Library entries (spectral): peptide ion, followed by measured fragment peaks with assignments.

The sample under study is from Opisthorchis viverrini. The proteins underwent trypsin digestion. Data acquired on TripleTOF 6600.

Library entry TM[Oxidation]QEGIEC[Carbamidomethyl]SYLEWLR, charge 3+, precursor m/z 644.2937
103.038 143
129.063 95
133.038 95
133.083 157
136.077 428 immonium Y
159.087 155
175.120 238 y1
187.150 108
217.123 95
223.100 95
251.102 155 internal SY
288.216 144
387.220 238
403.169 95 internal IEC[Carbamidomethyl]
419.231 156
466.246 95
472.205 95
474.263 190
474.284 380 y3
481.194 148
494.198 95
547.216 182
553.730 143
603.305 190
603.326 726 y4
676.295 571 b6
716.412 999 y5
729.328 143
773.383 108
773.414 490
805.340 476 b7
877.415 97
879.488 491 y6
880.473 144
930.526 190
947.335 95
948.479 135 y7-18
966.442 109
966.515 79 y7
966.522 380
967.502 286
967.550 96
1017.406 95
1034.398 190 b9-18
1053.389 95
1126.517 95 y8
1127.580 96
1197.443 168 b10-18
1198.464 190
1215.475 380 b10
1458.581 95
How sure: 99%

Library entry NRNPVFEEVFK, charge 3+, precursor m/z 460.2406
120.084 52 immonium F
169.131 37
229.091 28
262.154 44
271.154 37 b2
277.114 44
277.186 44
294.179 121 y2
368.170 43 b3-17
375.237 30 y3-18
385.169 75
385.196 763 b3
386.192 39
386.218 32
393.255 29 y3
399.709 59 y6^2+
406.172 74
450.243 37
451.241 66
451.250 66
454.253 111 a4
482.241 52
482.247 172 b4
490.267 61
491.263 74
504.259 32
505.233 50
522.291 68 y4
523.282 13
527.263 24
536.293 94
553.316 37
553.319 337 a5
573.321 56
581.295 81
581.310 87 b5
581.321 78
581.330 37
604.346 34
633.321 30 y5-18
651.302 37
651.328 219 y5
651.370 37
728.373 54 b6
769.460 28
780.393 22 y6-18
781.413 22
798.372 247
798.381 244
798.401 999 y6
798.417 268
798.434 330
799.361 44
799.494 24
900.497 103
919.388 36
920.514 15
986.457 15 b8
1085.545 15 b9
1266.615 28
How sure: 99%